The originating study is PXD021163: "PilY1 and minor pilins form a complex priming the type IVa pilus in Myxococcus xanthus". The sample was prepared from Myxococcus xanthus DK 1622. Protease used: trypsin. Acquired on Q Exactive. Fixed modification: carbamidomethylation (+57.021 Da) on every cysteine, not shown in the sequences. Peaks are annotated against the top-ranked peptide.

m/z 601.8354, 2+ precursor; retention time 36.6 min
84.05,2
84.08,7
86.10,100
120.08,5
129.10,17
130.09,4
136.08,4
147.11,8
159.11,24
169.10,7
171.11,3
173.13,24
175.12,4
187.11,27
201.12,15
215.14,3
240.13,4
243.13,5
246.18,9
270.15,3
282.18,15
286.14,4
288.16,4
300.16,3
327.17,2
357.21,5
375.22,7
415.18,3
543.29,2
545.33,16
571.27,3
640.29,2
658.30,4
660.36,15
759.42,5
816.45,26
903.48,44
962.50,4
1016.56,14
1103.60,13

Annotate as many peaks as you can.
Imm-E-H2O 84.05; Imm-K-NH3 84.08; Imm-L/I 86.10; y1-H2O+ 129.10; y1-NH3+ 130.09; y1+ 147.11; a2+ 159.11; b2-H2O+ 169.10; int GL 171.11; int SL-CO 173.13; b2+ 187.11; int SL 201.12; int LE-CO 215.14; int LE 243.13; y2+ 246.18; int SLS-H2O 270.15; b3-H2O+ 282.18; int DGL 286.14; int SLS 288.16; int GLE 300.16; y3-H2O+ 357.21; y3+ 375.22; int DGLE 415.18; y5+ 545.33; y6+ 660.36; y7+ 759.42; y8+ 816.45; y9+ 903.48; y10+ 1016.56; y11+ 1103.60

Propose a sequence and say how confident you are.
* VSLSGVDGLEVK - 99%